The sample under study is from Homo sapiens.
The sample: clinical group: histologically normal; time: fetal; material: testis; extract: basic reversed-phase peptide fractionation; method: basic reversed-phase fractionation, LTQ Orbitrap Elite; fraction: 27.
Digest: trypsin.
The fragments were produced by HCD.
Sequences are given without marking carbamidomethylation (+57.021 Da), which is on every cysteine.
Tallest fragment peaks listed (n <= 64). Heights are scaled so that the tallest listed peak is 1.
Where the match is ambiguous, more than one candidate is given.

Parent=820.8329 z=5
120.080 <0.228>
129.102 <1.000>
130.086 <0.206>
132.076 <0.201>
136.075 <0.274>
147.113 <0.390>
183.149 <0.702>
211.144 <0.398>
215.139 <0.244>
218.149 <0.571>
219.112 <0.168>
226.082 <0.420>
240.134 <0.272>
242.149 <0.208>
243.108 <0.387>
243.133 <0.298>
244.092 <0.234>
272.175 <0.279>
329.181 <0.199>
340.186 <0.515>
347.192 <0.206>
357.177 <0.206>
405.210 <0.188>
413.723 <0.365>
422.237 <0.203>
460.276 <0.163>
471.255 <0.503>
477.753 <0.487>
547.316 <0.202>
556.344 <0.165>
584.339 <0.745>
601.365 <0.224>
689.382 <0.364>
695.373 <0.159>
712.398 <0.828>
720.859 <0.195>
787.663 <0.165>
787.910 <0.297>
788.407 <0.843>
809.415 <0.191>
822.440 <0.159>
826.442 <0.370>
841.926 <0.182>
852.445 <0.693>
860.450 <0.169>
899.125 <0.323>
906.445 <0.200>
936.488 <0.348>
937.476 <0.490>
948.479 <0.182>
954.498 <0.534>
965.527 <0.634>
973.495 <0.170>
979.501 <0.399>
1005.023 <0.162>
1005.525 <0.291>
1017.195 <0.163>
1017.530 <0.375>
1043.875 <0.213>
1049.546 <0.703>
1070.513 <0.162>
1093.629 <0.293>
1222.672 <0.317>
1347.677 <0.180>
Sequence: KVNELQNQPLELDTMLRNEQLEEIEKLYTQLEAK
Est. probability: 99%
Modifications: none | Molecular formula: C178H295N47O61S | Calculated mass: 4099.1147 Da | Taxon: Homo sapiens | Residues whose order the peaks leave open: K1-E4, T14-I24, T29-Q30
Fragment ions: 147.113: y1, 218.149: y2, 347.192: y3, 460.276: y4, 689.382: y6, 852.445: y7, 965.527: y8, 1093.629: y9, 547.316: y9++, 1222.672: y10, 860.450: y21+++, 1347.677: y22++, 936.488: y23+++, 979.501: y24+++, 1017.195: y25+++, 1049.546: y26+++, 471.255: b4, 584.339: b5, 712.398: b6, 826.442: b7, 413.723: b7++, 954.498: b8, 477.753: b8++, 129.102: y1-H2O, 130.086: y1-NH3, 329.181: y3-H2O, 211.144: b2-NH3, 695.373: b6-NH3, 809.415: b7-NH3, 405.210: b7-NH3++, 937.476: b8-NH3, 556.344: a5, 215.139: internal EL-CO, 226.082: internal NE-H2O, 242.149: internal LQ, 243.108: internal QN, 243.133: internal EL, 244.092: internal NE, 340.186: internal PLE, 357.177: internal NEL, 136.075: immonium Y, 1017.530: y25+++ isotope